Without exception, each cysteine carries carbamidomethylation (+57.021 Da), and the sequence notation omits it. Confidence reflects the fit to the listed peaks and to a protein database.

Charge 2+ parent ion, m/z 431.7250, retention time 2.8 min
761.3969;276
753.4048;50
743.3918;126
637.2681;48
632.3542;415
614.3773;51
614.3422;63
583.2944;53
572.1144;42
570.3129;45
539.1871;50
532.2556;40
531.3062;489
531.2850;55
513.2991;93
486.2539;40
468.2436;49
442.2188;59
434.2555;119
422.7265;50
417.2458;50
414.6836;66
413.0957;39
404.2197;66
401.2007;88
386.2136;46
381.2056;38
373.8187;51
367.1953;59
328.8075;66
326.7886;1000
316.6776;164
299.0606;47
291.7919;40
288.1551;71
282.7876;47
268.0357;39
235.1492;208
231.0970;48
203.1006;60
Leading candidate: TETPTVSK (very high, 99%)
Modifications: none; Formula: C36H63N9O15; Mass error: -10.3 ppm; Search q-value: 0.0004; Protein match: Vesicle-associated membrane protein-associated protein B (VAPB, A2VDZ9); Organism: Bos taurus; Observed mass: 861.435 Da
Fragment assignments:
203.1006 → a(2)
231.0970 → b(2)
288.1551 → int TVS
316.6776 → y(6)^2
381.2056 → y(7)^2
422.7265 → precursor-H2O^2
434.2555 → y(4)
513.2991 → y(5)-H2O
531.3062 → y(5)
614.3422 → y(6)-H2O
632.3542 → y(6)
743.3918 → y(7)-H2O
761.3969 → y(7)

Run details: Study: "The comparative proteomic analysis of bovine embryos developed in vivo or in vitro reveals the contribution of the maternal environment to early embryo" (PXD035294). organism=Bos taurus. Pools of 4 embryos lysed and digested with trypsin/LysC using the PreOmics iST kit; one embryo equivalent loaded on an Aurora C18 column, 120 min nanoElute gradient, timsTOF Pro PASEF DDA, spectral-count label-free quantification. Recorded for this sample: material: pool of 4 embryos; time: 4-6 cell stage. The enzyme used for digestion was trypsin. Instrument used: timsTOF.